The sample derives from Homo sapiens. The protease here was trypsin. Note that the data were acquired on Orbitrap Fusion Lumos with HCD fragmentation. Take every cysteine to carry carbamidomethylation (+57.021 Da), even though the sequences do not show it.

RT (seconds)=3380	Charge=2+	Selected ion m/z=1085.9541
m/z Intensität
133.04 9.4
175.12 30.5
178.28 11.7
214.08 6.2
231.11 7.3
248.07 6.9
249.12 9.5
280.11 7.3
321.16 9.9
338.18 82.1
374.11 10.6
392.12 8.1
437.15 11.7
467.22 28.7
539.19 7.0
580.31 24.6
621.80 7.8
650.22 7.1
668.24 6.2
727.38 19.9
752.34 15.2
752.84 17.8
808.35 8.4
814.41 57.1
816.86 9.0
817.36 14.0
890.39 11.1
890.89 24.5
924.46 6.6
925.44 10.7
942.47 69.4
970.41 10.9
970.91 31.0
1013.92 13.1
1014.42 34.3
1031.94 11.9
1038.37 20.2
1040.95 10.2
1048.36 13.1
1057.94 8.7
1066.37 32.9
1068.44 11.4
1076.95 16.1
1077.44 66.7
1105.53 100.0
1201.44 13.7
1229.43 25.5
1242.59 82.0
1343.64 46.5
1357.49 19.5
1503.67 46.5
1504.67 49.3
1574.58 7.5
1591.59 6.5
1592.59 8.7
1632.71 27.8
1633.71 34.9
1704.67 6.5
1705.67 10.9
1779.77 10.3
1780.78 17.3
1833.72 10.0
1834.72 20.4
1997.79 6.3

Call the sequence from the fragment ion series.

The neutral mass of the precursor (m/z 1085.9541, 2+) is 2169.894 Da.

The y series is read from the C-terminus and starts from water plus a proton (19.018):
y1 175.12: +156.10 = R
y2 338.18: +163.06 = Y
y3 467.22: +129.04 = E
y4 580.31: +113.09 = L/I
y5 727.38: +147.07 = F
y6 814.41: +87.03 = S
y7 942.47: +128.06 = Q
y8 1105.53: +163.06 = Y
y9 1242.59: +137.06 = H
y10 1343.64: +101.05 = T
y11 1503.67: +160.03 = C(+57.02)
y12 1632.71: +129.04 = E
y13 1779.77: +147.06 = F
Subtracting the last y ion from MH+: 391.13 = unidentified residues

b-ion ladder, read starting at the N-terminus, from a single proton (1.007):
b ion 392.12: +391.11 = unidentified residues
b ion 539.19: +147.07 = F
b ion 668.24: +129.05 = E
b ion 1066.37: +398.13 = unidentified residues
b ion 1229.43: +163.06 = Y
b ion 1357.49: +128.06 = Q
b ion 1591.59: +234.10 = tentatively A + Y, or F + S, or H + P, order unknown
b ion 1704.67: +113.08 = L/I
b ion 1833.72: +129.05 = E
From the last b ion to the whole peptide (MH+ - H2O): 319.17 = tentatively R + Y, order unknown

From these steps alone: [gap 391.11]FECTHYQSFLEYR. L = Leu or Ile.

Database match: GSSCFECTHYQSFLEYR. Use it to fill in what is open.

391.11 Da is GSSC[Carbamidomethyl], whose residues add up to 391.116.
Its calculated mass is 2169.888 Da, and the precursor gives 2169.894.

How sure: secure
Peak identities: {"C(cam) immonium": 133.04, "y1": 175.12, "b3-18": 214.08, "SC internal": 248.07, "y2-17": 321.16, "y2": 338.18, "b4-18": 374.11, "b4": 392.12, "CFE internal": 437.15, "y3": 467.22, "b5": 539.19, "y4": 580.31, "y9(2+)": 621.80, "b6-18": 650.22, "b6": 668.24, "y5": 727.38, "y11(2+)": 752.34, "y11(2+) isotope": 752.84, "y6": 814.41, "y12(2+)": 816.86, "y12(2+) isotope": 817.36, "y13(2+)": 890.39, "y7-18": 924.46, "y7-17": 925.44, "y7": 942.47, "y14(2+)": 970.41, "y15(2+)": 1013.92, "a9": 1038.37, "b9-18": 1048.36, "b9": 1066.37, "p-18(2+)": 1076.95, "p-17(2+)": 1077.44, "y8": 1105.53, "a10": 1201.44, "b10": 1229.43, "y9": 1242.59, "y10": 1343.64, "b11": 1357.49, "y11": 1503.67, "y11 isotope": 1504.67, "b13": 1591.59, "b13 isotope": 1592.59, "y12": 1632.71, "y12 isotope": 1633.71, "b14": 1704.67, "b14 isotope": 1705.67, "y13": 1779.77, "y13 isotope": 1780.78, "b15": 1833.72, "b15 isotope": 1834.72}